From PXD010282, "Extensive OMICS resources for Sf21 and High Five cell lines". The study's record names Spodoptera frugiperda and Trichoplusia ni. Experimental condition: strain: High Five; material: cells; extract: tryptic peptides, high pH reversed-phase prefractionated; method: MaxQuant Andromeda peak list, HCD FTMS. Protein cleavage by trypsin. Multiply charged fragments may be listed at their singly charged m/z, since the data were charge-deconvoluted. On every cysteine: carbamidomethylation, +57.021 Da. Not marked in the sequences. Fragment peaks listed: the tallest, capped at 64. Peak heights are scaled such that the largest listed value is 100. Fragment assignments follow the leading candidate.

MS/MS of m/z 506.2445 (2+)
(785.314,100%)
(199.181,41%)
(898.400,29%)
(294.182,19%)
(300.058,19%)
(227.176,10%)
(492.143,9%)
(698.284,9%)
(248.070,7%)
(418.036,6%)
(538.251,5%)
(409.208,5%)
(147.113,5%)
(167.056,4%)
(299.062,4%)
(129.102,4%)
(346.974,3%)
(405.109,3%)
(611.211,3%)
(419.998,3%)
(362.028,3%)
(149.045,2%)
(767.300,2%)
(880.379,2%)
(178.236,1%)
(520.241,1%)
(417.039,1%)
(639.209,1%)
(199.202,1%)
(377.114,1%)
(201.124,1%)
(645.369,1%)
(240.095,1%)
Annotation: 129.102 [y1-H2O] | 147.113 [y1] | 199.181 [a2] | 201.124 [internal LS] | 227.176 [b2] | 248.070 [internal SC] | 294.182 [y2] | 377.114 [internal SCE] | 405.109 [internal CED] | 409.208 [y3] | 492.143 [internal SCED] | 520.241 [y4-H2O] | 538.251 [y4] | 698.284 [y5] | 767.300 [y6-H2O] | 785.314 [y6] | 898.400 [y7]
ID: LLSCEDFK (prob. 99%)
Modifications: only the fixed ones | Chemical formula: C44H70N10O15S | Theoretical neutral mass: 1010.4743 Da | Precursor mass error: +0.2 ppm | Matched intensity: 82% | Measured neutral mass: 1010.474 Da